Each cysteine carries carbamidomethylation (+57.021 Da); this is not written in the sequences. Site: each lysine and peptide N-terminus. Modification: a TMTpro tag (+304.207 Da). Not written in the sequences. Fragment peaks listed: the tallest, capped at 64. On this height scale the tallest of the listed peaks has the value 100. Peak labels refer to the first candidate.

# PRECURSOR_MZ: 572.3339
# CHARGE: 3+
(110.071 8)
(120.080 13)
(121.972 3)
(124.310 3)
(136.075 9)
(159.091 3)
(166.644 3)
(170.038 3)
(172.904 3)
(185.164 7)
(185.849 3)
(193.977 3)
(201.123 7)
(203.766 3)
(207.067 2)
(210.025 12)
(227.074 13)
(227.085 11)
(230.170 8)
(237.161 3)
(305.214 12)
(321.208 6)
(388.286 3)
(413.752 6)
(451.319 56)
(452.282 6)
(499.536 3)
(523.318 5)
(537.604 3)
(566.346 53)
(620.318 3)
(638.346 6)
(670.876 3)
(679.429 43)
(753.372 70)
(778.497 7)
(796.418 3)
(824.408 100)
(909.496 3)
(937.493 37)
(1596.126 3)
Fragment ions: 451.319 = y1; 566.346 = y2; 679.429 = y3; 778.497 = y4; 452.282 = b1; 523.318 = b2; 638.346 = b3; 753.372 = b4; 824.408 = b5; 937.493 = b6; 796.418 = a5; 909.496 = a6; 120.080 = F immonium; 305.214 = intact tag
Rank 1: FADDALVIDK - almost certain, 99%
Modified residues: only the fixed ones
Precursor mass error: +0.0 ppm
Matched intensity: 76%
Bond coverage: 9 of 9
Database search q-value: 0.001
Measured neutral mass: 1713.980 Da
Residues the ladder does not order: none

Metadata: Enzyme: trypsin. The instrument used was Orbitrap Exploris 480. Multiply charged fragments may be listed at their singly charged m/z, since the data were charge-deconvoluted.